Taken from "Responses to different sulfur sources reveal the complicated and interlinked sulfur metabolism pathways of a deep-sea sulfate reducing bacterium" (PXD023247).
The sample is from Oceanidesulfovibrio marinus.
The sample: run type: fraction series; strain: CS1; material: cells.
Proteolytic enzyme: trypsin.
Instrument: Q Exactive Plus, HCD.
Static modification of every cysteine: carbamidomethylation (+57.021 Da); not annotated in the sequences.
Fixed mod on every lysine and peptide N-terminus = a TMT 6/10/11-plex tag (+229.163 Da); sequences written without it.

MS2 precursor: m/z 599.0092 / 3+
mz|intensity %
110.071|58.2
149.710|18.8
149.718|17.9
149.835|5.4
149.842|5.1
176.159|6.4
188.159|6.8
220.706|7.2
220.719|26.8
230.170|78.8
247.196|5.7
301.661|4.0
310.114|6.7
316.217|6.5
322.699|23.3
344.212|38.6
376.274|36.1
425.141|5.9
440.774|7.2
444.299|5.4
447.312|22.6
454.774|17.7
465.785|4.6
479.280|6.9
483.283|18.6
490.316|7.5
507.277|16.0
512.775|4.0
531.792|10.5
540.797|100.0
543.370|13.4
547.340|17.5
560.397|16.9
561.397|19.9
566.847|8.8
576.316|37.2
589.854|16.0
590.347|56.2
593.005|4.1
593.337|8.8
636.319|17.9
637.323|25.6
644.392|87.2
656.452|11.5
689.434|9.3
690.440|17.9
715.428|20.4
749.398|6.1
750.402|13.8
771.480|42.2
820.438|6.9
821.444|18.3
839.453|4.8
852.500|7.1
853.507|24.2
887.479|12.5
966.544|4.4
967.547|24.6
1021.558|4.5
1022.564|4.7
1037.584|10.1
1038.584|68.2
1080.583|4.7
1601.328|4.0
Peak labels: [(110.071, "H immonium"), (230.170, "whole tag"), (310.114, "DHG internal"), (322.699, "y(4)++"), (376.274, "y(1)+"), (425.141, "DHGD internal"), (444.299, "b(2)+"), (454.774, "b(6)++"), (483.283, "b(7)++"), (490.316, "y(2)+"), (512.775, "y(8)++"), (531.792, "b(8)-H2O++"), (540.797, "b(8)++"), (543.370, "b(3)+"), (547.340, "y(3)+"), (576.316, "b(9)++"), (593.005, "precursor-H2O+++"), (593.337, "precursor-NH3+++"), (644.392, "y(4)+"), (656.452, "b(4)+"), (715.428, "y(5)+"), (771.480, "b(5)+"), (887.479, "y(7)+"), (1080.583, "b(8)+")]
Peptide: TLVIDHGDAPGNK, probability 99%
Mods: only the fixed ones; Chemical formula: C73[13C]8H133N19[15N]2O24; Calculated monoisotopic mass: 1794.0041 Da; Error: +0.9 ppm; Cleavages seen: 11 of 12; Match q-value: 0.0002; Species: Oceanidesulfovibrio marinus; Observed mass: 1794.006 Da; Order not fixed by the main ion series: T1-L2